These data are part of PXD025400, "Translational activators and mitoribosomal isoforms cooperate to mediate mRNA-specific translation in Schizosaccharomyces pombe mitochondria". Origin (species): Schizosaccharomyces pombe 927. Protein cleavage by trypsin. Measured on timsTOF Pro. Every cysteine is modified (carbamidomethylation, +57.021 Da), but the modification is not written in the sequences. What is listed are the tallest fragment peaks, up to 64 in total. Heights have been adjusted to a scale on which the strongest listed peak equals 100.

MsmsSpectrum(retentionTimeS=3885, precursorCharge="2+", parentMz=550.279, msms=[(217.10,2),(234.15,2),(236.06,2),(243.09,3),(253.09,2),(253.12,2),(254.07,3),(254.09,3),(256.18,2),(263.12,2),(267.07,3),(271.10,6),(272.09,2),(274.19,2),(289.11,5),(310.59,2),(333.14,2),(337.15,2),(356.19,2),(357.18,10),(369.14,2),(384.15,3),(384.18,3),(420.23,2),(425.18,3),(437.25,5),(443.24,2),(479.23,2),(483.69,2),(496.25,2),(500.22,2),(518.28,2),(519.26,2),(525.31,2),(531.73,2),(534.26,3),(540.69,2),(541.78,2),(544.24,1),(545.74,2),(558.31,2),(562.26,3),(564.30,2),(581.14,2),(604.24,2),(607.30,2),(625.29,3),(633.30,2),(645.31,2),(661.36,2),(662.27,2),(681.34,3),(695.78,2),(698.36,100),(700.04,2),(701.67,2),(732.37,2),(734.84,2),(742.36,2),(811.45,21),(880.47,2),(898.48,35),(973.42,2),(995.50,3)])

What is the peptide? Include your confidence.
SNSIFNYVR
ID confidence: confident, 99%

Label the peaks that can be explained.
256.18 y2-18, 271.10 b3-18, 272.09 b3-17, 274.19 y2, 289.11 b3, 384.18 b4-18, 420.23 y3-17, 425.18 int. FNY, 437.25 y3, 534.26 y4-17, 681.34 y5-17, 698.36 y5, 811.45 y6, 880.47 y7-18, 898.48 y7, 995.50 y8-17

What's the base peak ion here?
m/z 698.36 represents y5, namely the last 5 residues (FNYVR), charge 1+.

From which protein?
Uncharacterized protein C2H8.04 (SPCC2H8.04, Q9Y7R1), residues 122 to 130.

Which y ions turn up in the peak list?
y2, y3, y5, y6 and y7.